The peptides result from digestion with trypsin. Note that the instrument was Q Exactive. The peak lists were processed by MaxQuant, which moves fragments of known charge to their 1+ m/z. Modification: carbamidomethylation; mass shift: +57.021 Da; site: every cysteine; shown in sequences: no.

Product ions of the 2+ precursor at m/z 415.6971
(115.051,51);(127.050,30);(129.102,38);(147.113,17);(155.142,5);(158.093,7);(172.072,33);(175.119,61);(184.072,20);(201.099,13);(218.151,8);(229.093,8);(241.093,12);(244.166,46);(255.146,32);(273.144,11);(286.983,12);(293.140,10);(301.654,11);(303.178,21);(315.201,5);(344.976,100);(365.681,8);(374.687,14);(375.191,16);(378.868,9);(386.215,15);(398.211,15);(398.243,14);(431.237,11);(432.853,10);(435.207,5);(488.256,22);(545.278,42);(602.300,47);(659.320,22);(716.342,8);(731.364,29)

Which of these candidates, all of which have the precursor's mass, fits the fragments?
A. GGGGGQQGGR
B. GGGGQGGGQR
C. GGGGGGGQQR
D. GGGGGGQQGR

It is C, GGGGGGGQQR. Ion types: b and y; matched: 10 for A, 9 for B, 13 for C and 11 for D.

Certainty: 99%
Labelled peaks: 115.05 b2+; 158.09 y1-NH3+; 172.07 b3+; 175.12 y1+; 201.10 a4+; 229.09 b4+; 273.14 y5++; 293.14 y6-NH3++; 301.65 y6++; 303.18 y2+; 431.24 y3+; 488.26 y4+; 545.28 y5+; 602.30 y6+; 659.32 y7+; 716.34 y8+